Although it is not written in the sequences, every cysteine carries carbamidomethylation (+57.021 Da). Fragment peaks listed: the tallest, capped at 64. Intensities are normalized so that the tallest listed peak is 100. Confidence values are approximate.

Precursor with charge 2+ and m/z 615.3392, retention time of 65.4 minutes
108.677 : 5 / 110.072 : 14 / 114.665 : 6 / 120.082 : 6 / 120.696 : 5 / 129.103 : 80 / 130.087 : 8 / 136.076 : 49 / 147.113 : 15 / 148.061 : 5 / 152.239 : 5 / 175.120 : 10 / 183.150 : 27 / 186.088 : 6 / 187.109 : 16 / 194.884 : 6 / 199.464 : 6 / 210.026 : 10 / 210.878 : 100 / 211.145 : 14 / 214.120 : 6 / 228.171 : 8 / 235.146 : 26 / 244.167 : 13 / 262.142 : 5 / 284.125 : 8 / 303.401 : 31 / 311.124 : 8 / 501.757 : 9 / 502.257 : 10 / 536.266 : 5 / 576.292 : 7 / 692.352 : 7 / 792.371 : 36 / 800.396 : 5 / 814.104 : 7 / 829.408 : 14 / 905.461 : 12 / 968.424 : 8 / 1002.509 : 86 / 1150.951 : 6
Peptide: KVPLSECQLR - 99%
Calculated monoisotopic mass: 1228.6598 Da
Error: +3.3 ppm
Matched intensity: 27%
Protein's organism: Drosophila melanogaster
Neutral mass: 1228.664 Da
Order not fixed by the main ion series: K1-V2, S5-E6, C7-L9
Ions assigned:
y8+	1002.509
y6+	792.371
b2-NH3+	211.145
y7+	905.461
y1+	175.120
y8++ iso1	502.257
y8++	501.757
b2+	228.171
y4+	576.292

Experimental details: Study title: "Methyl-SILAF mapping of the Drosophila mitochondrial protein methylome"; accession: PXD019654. The biological source of the sample is Drosophila melanogaster. Proteolytic enzyme: trypsin. Tandem mass spectra were obtained by HCD.